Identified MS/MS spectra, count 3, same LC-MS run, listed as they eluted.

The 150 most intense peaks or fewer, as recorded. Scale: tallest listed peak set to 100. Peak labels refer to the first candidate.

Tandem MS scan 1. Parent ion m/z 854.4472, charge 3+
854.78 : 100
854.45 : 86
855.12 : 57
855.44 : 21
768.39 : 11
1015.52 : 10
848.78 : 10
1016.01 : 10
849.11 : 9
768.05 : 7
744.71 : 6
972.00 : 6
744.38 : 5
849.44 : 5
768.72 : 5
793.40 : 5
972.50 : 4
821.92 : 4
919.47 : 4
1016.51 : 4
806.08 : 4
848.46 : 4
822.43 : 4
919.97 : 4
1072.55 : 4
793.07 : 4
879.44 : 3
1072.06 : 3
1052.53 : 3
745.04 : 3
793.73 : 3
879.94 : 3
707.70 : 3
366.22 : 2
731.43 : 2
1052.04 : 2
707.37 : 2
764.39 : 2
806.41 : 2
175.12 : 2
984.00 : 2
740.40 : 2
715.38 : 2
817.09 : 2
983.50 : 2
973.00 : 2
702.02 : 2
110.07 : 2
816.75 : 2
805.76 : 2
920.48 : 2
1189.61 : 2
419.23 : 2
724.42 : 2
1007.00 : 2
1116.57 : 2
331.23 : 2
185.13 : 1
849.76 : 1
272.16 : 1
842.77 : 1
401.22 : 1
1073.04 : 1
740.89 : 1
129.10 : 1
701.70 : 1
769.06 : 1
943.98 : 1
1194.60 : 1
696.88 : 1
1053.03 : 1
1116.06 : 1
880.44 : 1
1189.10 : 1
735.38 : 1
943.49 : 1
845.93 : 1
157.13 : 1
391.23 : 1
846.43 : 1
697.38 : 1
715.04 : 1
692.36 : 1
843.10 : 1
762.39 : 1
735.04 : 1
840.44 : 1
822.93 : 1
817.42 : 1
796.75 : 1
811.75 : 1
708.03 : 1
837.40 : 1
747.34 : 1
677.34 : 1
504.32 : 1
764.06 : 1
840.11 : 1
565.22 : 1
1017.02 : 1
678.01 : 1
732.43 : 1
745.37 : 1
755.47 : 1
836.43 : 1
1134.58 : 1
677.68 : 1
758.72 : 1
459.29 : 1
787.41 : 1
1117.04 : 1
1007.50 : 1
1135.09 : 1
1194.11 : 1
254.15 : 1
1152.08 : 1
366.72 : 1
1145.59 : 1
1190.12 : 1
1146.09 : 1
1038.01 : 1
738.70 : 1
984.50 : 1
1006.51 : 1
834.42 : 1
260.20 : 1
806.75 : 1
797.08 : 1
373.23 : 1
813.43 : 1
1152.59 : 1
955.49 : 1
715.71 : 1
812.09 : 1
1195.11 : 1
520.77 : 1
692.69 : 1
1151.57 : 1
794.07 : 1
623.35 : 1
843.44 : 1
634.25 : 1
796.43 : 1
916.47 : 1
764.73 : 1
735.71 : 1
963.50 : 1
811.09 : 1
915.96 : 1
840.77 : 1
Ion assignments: 175.12 (y1), 731.43 (y6), 366.22 (y6 2+), 520.77 (y9 2+), 740.40 (y14 2+), 821.92 (y15 2+), 879.44 (y16 2+), 943.49 (y17 2+), 972.00 (y18 2+), 1015.52 (y19 2+), 1072.06 (y20 2+), 1145.59 (y21 2+), 1189.10 (y22 2+), 793.07 (y22 3+), 816.75 (y23 3+), 185.13 (b2), 272.16 (b3), 419.23 (b4), 915.96 (b18 2+), 1116.06 (b22 2+), 1194.11 (b23 2+), 963.50 (y18-NH3 2+), 1006.51 (y19-H2O 2+), 1007.00 (y19-NH3 2+), 254.15 (b3-H2O), 401.22 (b4-H2O), 157.13 (a2), 391.23 (a4), 848.46 (precursor-H2O 3+), 848.78 (precursor-NH3 3+), 854.45 (precursor 3+), 110.07 (immonium H), 366.72 (y6 2+ 13C), 793.40 (y22 3+ 13C), 793.73 (y22 3+ 13C2), 794.07 (y22 3+ 13C3), 817.09 (y23 3+ 13C), 817.42 (y23 3+ 13C2), 822.43 (y15 2+ 13C), 822.93 (y15 2+ 13C2), 849.11 (precursor-NH3 3+ 13C), 849.44 (precursor-NH3 3+ 13C2), 849.76 (precursor-NH3 3+ 13C3), 854.78 (precursor 3+ 13C), 855.12 (precursor 3+ 13C2), 879.94 (y16 2+ 13C), 880.44 (y16 2+ 13C2), 916.47 (b18 2+ 13C), 972.50 (y18 2+ 13C), 973.00 (y18 2+ 13C2), 1007.50 (y19-NH3 2+ 13C), 1016.01 (y19 2+ 13C), 1016.51 (y19 2+ 13C2), 1072.55 (y20 2+ 13C), 1146.09 (y21 2+ 13C), 1189.61 (y22 2+ 13C)
Top hit: LASFLSGKDYPASAIHGDKSQGRR
Confidence: 99%
Matched intensity: 70%
Backbone bonds with an ion: 14 of 23
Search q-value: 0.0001
Species: Akkermansia muciniphila

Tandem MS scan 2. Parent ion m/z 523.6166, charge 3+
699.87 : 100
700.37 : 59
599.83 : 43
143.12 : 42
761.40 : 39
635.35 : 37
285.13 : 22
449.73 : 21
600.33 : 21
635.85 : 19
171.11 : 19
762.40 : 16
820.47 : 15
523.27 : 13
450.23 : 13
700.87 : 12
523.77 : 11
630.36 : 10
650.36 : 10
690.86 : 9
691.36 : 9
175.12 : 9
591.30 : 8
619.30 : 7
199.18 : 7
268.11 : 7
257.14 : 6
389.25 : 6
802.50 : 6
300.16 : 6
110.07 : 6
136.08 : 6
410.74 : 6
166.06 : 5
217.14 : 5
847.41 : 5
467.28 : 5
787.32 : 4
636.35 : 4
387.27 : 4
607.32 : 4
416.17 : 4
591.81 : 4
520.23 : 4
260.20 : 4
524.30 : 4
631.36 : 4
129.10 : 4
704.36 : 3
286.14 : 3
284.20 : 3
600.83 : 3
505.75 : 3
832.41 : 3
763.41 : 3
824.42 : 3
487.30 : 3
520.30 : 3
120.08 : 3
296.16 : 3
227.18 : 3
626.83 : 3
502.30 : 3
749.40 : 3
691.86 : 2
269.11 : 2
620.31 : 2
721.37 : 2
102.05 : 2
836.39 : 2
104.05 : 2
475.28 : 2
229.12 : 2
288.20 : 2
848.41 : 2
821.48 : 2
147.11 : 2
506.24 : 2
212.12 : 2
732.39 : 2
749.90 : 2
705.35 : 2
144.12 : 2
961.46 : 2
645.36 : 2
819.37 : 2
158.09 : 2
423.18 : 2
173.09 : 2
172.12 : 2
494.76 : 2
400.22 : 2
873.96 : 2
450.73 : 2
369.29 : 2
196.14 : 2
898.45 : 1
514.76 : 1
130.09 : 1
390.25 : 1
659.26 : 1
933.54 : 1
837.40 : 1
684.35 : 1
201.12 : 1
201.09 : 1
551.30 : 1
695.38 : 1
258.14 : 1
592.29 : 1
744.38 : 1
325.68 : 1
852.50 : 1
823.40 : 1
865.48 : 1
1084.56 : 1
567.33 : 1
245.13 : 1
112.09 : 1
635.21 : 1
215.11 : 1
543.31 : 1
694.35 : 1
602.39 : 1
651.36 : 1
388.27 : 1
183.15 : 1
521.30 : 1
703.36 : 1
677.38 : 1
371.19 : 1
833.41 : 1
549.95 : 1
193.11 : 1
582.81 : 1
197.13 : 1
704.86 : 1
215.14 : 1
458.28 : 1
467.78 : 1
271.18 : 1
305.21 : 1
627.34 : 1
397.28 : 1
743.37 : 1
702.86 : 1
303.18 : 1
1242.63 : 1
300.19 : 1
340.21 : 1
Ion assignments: 175.12 (y1), 303.18 (y3), 520.23 (y5), 704.36 (y7), 832.41 (y8), 494.76 (y9 2+), 551.30 (y10 2+), 599.83 (y11 2+), 635.35 (y12 2+), 699.87 (y13 2+), 749.40 (y14 2+), 171.11 (b2), 300.16 (b3), 371.19 (b4), 158.09 (y1-NH3), 215.11 (y2-NH3), 1084.56 (y10-NH3), 626.83 (y12-NH3 2+), 690.86 (y13-H2O 2+), 143.12 (a2), 173.09 (EA-CO internal), 201.09 (EA internal), 201.12 (VE-CO internal), 229.12 (VE internal), 102.05 (immonium E), 112.09 (immonium R-NH3), 144.12 (a2 13C), 172.12 (b2 13C), 600.33 (y11 2+ 13C), 600.83 (y11 2+ 13C2), 635.85 (y12 2+ 13C), 636.35 (y12 2+ 13C2), 691.36 (y13-H2O 2+ 13C), 691.86 (y13-H2O 2+ 13C2), 700.37 (y13 2+ 13C), 700.87 (y13 2+ 13C2), 749.90 (y14 2+ 13C), 833.41 (y8 13C)
Top hit: AVEAPLRQLACNAGR
Confidence: 99%
Matched intensity: 51%
Backbone bonds with an ion: 11 of 14
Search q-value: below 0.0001
Species: Akkermansia muciniphila
Likely co-fragmented peptide: FHMQDVLR [z=2] - 285.13 (b2), 288.20 (y2), 387.27 (y3), 416.17 (b3), 502.30 (y4), 630.36 (y5), 659.26 (b5), 761.40 (y6), 898.45 (y7)

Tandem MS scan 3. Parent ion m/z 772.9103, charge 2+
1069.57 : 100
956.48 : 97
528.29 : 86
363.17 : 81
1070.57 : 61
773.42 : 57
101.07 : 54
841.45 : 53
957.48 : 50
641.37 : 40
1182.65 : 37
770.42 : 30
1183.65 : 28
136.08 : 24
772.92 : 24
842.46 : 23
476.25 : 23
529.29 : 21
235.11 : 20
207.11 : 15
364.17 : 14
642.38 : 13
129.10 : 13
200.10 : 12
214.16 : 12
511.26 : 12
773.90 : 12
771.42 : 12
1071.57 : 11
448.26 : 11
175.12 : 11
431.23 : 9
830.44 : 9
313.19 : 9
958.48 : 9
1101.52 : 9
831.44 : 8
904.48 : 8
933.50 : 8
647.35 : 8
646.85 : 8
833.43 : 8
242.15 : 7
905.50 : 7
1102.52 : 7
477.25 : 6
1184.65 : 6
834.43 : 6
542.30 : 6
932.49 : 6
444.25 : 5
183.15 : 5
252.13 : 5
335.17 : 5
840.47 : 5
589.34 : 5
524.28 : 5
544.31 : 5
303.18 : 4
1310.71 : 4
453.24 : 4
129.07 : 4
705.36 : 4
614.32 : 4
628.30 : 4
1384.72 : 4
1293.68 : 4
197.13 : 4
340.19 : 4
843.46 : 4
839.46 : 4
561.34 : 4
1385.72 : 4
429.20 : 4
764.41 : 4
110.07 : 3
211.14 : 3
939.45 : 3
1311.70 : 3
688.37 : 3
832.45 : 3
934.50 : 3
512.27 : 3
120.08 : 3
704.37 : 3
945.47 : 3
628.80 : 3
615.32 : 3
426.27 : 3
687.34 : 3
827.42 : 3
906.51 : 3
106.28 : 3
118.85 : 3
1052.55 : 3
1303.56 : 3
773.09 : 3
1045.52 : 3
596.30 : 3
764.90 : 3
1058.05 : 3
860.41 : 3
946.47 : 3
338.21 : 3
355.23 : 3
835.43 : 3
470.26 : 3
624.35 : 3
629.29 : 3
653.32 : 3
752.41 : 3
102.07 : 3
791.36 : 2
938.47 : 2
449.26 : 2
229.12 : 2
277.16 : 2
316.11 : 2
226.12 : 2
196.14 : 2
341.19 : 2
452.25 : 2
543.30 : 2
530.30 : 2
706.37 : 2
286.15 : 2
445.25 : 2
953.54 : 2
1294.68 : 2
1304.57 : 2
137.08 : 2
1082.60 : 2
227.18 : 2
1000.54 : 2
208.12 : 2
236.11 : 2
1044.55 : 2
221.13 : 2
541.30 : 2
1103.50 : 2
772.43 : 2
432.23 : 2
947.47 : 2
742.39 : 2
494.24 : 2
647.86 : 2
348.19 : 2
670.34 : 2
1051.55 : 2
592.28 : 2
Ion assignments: 175.12 (y1), 303.18 (y2), 528.29 (y4), 641.37 (y5), 770.42 (y6), 841.45 (y7), 956.48 (y8), 1069.57 (y9), 1182.65 (y10), 1310.71 (y11), 235.11 (b2), 363.17 (b3), 476.25 (b4), 589.34 (b5), 704.37 (b6), 286.15 (y2-NH3), 511.26 (y4-NH3), 624.35 (y5-NH3), 752.41 (y6-H2O), 938.47 (y8-H2O), 939.45 (y8-NH3), 1051.55 (y9-H2O), 1052.55 (y9-NH3), 1293.68 (y11-NH3), 646.85 (y11-H2O 2+), 687.34 (b6-NH3), 207.11 (a2), 335.17 (a3), 448.26 (a4), 561.34 (a5), 183.15 (LP-CO internal), 200.10 (AQ internal), 211.14 (LP internal), 214.16 (QI-CO internal), 226.12 (PQ internal), 227.18 (IL internal), 229.12 (LD internal), 242.15 (QI internal), 313.19 (AQI internal), 316.11 (DAE internal), 340.19 (ELP internal), 355.23 (QIL internal), 426.27 (AQIL internal), 429.20 (LDAE internal), 470.26 (QILD internal), 101.07 (immonium Q), 136.08 (immonium Y), 102.07 (immonium Q 13C), 137.08 (immonium Y 13C), 208.12 (a2 13C), 236.11 (b2 13C), 364.17 (b3 13C), 449.26 (a4 13C), 477.25 (b4 13C), 512.27 (y4-NH3 13C), 529.29 (y4 13C), 530.30 (y4 13C2), 642.38 (y5 13C), 647.35 (y11-H2O 2+ 13C), 647.86 (y11-H2O 2+ 13C2), 771.42 (y6 13C), 772.43 (y6 13C2), 842.46 (y7 13C), 843.46 (y7 13C2), 957.48 (y8 13C), 958.48 (y8 13C2), 1070.57 (y9 13C), 1071.57 (y9 13C2), 1183.65 (y10 13C), 1184.65 (y10 13C2), 1294.68 (y11-NH3 13C), 1311.70 (y11 13C)
Top hit: YAQILDAELPQQR
Confidence: 99%
Matched intensity: 75%
Backbone bonds with an ion: 10 of 12
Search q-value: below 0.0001
Species: Akkermansia muciniphila

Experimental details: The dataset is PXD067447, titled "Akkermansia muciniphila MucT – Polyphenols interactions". The sample derives from Akkermansia muciniphila ATCC BAA-835. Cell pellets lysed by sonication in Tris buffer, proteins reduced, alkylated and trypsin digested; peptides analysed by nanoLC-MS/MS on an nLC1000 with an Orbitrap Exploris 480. Conditions of this sample: strain: MucT (ATCC BAA-835); material: cells; medium: basal medium; treatment: vehicle control; time: 12 h. Digestion of the proteins employed trypsin. Mass spectrometer Orbitrap Exploris 480, fragmentation HCD.